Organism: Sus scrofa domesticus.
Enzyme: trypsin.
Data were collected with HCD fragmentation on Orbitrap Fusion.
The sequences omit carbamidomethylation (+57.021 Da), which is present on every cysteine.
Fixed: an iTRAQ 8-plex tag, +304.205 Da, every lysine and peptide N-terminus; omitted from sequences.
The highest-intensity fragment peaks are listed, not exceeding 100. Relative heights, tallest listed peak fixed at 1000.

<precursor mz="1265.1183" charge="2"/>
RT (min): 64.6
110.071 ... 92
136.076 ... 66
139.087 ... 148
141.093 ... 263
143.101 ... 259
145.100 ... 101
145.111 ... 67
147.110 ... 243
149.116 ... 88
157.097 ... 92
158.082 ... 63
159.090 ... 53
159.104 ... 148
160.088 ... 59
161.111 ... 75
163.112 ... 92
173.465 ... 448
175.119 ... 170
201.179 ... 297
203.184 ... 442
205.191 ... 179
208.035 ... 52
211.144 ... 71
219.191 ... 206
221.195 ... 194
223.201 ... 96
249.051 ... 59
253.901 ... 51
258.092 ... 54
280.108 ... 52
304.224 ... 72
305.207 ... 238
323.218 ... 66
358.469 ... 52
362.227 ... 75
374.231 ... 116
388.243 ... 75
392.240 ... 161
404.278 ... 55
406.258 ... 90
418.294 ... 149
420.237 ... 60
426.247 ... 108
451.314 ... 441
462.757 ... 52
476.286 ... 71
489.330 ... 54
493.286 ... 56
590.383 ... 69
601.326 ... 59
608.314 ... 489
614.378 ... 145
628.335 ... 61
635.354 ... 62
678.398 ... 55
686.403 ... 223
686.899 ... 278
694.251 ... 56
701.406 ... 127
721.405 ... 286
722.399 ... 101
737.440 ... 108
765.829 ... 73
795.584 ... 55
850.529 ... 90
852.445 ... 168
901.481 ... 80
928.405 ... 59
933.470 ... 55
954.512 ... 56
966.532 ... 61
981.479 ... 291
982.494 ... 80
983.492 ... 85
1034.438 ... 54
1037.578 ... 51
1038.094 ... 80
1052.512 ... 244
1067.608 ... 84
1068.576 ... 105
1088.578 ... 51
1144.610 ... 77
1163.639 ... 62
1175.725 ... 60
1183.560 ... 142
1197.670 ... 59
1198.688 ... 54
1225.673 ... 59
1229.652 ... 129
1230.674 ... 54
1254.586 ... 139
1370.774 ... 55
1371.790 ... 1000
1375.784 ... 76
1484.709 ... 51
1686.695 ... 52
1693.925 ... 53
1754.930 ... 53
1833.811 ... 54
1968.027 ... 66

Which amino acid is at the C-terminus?
Lysine, written K.

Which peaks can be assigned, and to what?
451.314 = y1; 614.378 = y2; 701.406 = y3; 901.481 = y5; 1144.610 = y8; 392.240 = b1; 493.286 = b2; 608.314 = b3; 721.405 = b4; 852.445 = b5; 981.479 = b6; 1052.512 = b7; 1183.560 = b8; 1254.586 = b9; 136.076 = immonium Y; 305.207 = cleaved tag

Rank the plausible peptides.
STDLMEAMAMGSVEASYK (almost certain, 99%)

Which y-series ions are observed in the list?
y1, y2, y3, y5 and y8.

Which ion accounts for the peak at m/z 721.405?
That's b4 at m/z 721.405, in other words the first 4 residues (STDL), charge 1+.

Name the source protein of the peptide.
Multifunctional fusion protein (PKM, A0A8D0Y5R0), residues 1011 to 1028.

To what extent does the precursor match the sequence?
The m/z should be 1265.1284 in theory, so the error is -8.0 ppm.